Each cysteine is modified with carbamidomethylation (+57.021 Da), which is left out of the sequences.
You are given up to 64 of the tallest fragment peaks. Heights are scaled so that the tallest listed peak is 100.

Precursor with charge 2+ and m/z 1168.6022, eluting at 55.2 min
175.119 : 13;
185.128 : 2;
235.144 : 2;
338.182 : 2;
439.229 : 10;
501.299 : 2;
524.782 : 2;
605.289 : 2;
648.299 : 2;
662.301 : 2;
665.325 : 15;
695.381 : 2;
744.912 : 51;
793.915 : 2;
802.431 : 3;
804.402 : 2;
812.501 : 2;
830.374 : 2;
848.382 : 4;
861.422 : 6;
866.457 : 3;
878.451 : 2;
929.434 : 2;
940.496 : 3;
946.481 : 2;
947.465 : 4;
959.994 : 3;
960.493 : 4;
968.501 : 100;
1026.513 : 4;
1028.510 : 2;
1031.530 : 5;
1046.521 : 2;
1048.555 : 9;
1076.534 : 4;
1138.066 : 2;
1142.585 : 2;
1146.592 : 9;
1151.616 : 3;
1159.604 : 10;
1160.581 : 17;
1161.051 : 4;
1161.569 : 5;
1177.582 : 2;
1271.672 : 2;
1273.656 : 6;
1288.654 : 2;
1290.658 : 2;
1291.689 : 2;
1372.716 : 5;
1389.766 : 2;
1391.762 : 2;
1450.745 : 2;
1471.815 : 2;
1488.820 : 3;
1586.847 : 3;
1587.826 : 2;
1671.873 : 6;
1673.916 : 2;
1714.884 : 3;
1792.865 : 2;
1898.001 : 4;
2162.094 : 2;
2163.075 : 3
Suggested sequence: ALTDGFGADVVIEAVGRPETYR, probability 0.99
Chemical formula: C103H162N28O34 | Theoretical neutral mass: 2335.1808 Da | Precursor error: +3.9 ppm | Bonds covered: 14 of 21 | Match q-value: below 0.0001 | Taxon: Frankia alni | Neutral mass: 2335.190 Da
Annotated peaks: 175.119 (y1), 185.128 (b2), 338.182 (y2), 439.229 (y3), 605.289 (b6), 648.299 (y5-NH3), 665.325 (y5), 695.381 (y12++), 744.912 (y13++), 793.915 (y14-NH3++), 802.431 (y14++), 804.402 (y6-NH3), 830.374 (b9-H2O), 848.382 (b9), 861.422 (y7-NH3), 866.457 (y16++), 878.451 (y7), 929.434 (b10-H2O), 940.496 (b19-H2O++), 947.465 (b10), 959.994 (y18-NH3++), 960.493 (y8-NH3), 968.501 (y18++), 1028.510 (b11-H2O), 1031.530 (y9-NH3), 1046.521 (b11), 1048.555 (y9), 1076.534 (y20++), 1159.604 (b12), 1160.581 (y10-NH3), 1177.582 (y10), 1273.656 (y11-NH3), 1288.654 (b13), 1290.658 (y11), 1372.716 (y12-NH3), 1389.766 (y12), 1471.815 (y13-NH3), 1488.820 (y13), 1586.847 (y14-NH3), 1671.873 (b17), 1714.884 (y16-NH3), 1898.001 (b19), 2162.094 (b21)

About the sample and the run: Species: Frankia alni ACN14a. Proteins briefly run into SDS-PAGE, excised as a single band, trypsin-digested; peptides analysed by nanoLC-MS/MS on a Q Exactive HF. Sample conditions: strain: ACN14a. Proteins were subjected to digestion with trypsin.